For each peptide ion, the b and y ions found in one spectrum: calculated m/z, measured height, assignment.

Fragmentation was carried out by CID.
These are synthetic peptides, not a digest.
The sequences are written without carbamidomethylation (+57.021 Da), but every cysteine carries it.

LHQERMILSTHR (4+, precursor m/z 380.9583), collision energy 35
126.079:1 b2^2
138.413:1 y3^3
156.593:6 y2^2
175.119:10 y1
190.108:1 b3^2
205.119:1 y5^3
207.116:4 y3^2
222.122:1 b5^3
242.813:2 y6^3
251.150:36 b2
265.803:3 b6^3
286.494:1 y7^3
303.497:2 b7^3
307.174:7 y5^2
312.178:25 y2
332.680:3 b5^2
338.527:5 y8^3
341.192:5 b8^3
370.203:5 b9^3
398.200:17 b6^2
413.226:19 y3
424.228:35 y10^3
429.237:3 y7^2
454.742:48 b7^2
469.914:100 y11^3
500.258:25 y4
507.287:3 y8^2
508.251:2 b4
511.284:25 b8^2
554.800:11 b9^2
571.809:2 y9^2
605.324:4 b10^2
613.342:4 y5
635.838:2 y10^2
664.353:1 b5
726.426:1 y6
795.393:1 b6
908.477:1 b7

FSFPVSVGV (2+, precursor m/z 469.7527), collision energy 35
175.108:29 y2
235.108:2 b2
274.176:24 y3
361.208:86 y4
382.176:10 b3
460.277:36 y5
479.229:7 b4
557.329:23 y6
578.297:100 b5
665.329:26 b6
704.398:1 y7
764.398:53 b7
791.430:1 y8
821.419:18 b8

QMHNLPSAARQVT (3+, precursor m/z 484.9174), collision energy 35
199.086:8 b3^2
219.134:1 y2
252.150:1 y4^2
256.108:3 b4^2
260.106:1 b2
287.669:2 y5^2
312.650:11 b5^2
323.188:4 y6^2
347.193:3 y3
361.176:10 b6^2
397.165:2 b3
404.692:6 b7^2
415.230:70 y8^2
440.211:23 b8^2
471.772:2 y9^2
475.729:17 b9^2
503.294:7 y4
511.208:1 b4
528.793:1 y10^2
553.780:3 b10^2
574.331:19 y5
597.323:2 y11^2
617.809:23 b11^2
624.292:29 b5
645.368:8 y6
662.843:1 y12^2
667.343:100 b12^2
721.345:1 b6
732.400:8 y7
808.377:1 b7
829.453:9 y8
879.414:1 b8
942.537:1 y9

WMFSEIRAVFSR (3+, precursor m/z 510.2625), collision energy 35
175.119:1 y1
205.113:1 y3^2
262.151:1 y2
290.166:12 y5^2
318.127:7 b2
368.217:4 y6^2
409.219:7 y3
424.759:23 y7^2
465.195:3 b3
475.731:2 b7^2
489.280:6 y8^2
508.288:1 y4
532.796:15 y9^2
552.228:4 b4
579.325:4 y5
606.330:100 y10^2
634.318:1 b10^2
671.850:26 y11^2
681.270:1 b5
735.426:1 y6
794.354:1 b6
848.510:1 y7
1064.585:1 y9